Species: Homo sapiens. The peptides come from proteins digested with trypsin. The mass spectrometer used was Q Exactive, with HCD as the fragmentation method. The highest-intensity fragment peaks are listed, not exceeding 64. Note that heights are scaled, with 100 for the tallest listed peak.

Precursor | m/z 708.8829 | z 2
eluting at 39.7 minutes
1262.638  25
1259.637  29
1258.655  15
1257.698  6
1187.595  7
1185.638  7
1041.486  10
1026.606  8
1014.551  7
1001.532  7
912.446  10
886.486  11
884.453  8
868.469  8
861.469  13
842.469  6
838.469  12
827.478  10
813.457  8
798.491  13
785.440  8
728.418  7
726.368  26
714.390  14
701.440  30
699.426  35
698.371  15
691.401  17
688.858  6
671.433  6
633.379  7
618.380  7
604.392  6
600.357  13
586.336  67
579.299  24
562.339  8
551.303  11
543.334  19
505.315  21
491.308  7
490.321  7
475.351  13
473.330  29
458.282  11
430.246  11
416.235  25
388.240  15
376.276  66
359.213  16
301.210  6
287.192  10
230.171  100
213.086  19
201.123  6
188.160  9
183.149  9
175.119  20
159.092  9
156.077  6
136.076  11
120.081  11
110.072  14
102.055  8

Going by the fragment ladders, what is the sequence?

The neutral mass is 1415.751 Da for the 2+ precursor at m/z 708.8829.

y ions, from the C-terminus, starting at water plus a proton (19.018):
y1 376.276: +357.258 = K(+229.16)
y2 505.315: +129.039 = E
y3 691.401: +186.086 = W
y4 838.469: +147.068 = F
y5 1001.532: +163.063 = Y
From the end of the y ladder to the whole peptide (MH+): 415.23 = a mass that would fit W, or A + D, or E + G, after taking off the terminal +229.16

Reading from the N-terminal end, the b series starts at a proton (1.007):
b1 287.192: +286.185 = G with the terminal +229.16
b2 416.235: +129.043 = E
b3 579.299: +163.064 = Y
b4 726.368: +147.069 = F
b5 912.446: +186.078 = W
b6 1041.486: +129.040 = E
Last b ion to whole peptide (MH+, less water): 357.26 = K(+229.16)

The assignment is [+229.1629]-GEYFWEK[+229.1629], and calculation gives its mass as 1415.749 Da.

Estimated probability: 0.99
Identified fragments:
102.055 immonium E
120.081 immonium F
136.076 immonium Y
159.092 immonium W
230.171 cleaved tag
287.192 b1
376.276 y1
388.240 a2
416.235 b2
505.315 y2
551.303 a3
579.299 b3
691.401 y3
698.371 a4
726.368 b4
838.469 y4
884.453 a5
912.446 b5
1001.532 y5
1041.486 b6